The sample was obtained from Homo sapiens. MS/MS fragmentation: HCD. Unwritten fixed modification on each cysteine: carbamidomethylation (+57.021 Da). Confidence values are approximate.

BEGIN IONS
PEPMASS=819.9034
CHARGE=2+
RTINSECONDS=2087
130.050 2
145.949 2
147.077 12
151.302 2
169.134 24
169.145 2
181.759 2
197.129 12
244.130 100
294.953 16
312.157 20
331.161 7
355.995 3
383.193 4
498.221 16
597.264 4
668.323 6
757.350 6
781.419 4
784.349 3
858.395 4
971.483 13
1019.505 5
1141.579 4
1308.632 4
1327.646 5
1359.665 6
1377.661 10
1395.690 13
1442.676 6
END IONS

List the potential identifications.
PVDADGLITHTSTSPQ
Certainty: 99%

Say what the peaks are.
y(1)-17: 130.050
y(1): 147.077
a(2): 169.134
b(2): 197.129
y(2): 244.130
b(3): 312.157
y(3): 331.161
b(4): 383.193
b(5): 498.221
b(7): 668.323
y(7): 757.350
b(8): 781.419
y(8): 858.395
y(9): 971.483
b(10): 1019.505
y(11): 1141.579
b(13): 1308.632
y(13): 1327.646
b(14)-18: 1377.661
b(14): 1395.690
y(14): 1442.676

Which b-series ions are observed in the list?
b2, b3, b4, b5, b7, b8, b10, b13 and b14.

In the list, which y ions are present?
y1, y2, y3, y7, y8, y9, y11, y13 and y14.

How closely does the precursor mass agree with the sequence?
The deviation from the calculated m/z of 819.9021 is +1.6 ppm.

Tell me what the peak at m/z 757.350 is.
The ion y(7) accounts for m/z 757.350: the last 7 residues (HTSTSPQ), charge 1+.